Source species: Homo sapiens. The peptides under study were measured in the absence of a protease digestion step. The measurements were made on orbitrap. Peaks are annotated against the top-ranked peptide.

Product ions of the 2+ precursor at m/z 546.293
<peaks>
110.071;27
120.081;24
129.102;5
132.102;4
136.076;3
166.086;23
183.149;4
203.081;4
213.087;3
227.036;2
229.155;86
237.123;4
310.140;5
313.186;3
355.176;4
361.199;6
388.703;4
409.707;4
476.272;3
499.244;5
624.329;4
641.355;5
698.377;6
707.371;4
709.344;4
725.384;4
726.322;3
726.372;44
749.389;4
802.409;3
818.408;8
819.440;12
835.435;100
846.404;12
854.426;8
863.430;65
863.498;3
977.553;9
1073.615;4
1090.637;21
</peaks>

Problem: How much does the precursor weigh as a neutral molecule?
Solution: In daltons, 1090.571, from (m/z − 1.00728) × 2.

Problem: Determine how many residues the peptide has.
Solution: 10 residues long.

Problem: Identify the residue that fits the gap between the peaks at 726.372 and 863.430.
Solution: Delta = 137.058; match: histidine (H) (residue mass 137.059).

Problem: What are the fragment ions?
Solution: y(1) 132.102; y(2) 229.155; b(4) 499.244; b(7) 726.372; b(8) 863.430; b(7)-NH3 709.344; b(7)-NH3++ 355.176; b(8)-NH3 846.404; a(7) 698.377; a(8) 835.435; H immonium 110.071

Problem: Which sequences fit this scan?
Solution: NPMRGLGHPL
Reliability: 0.99

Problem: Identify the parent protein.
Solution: Endothelial PAS domain-containing protein 1 (EPAS1, Q99814), residues 768 to 777.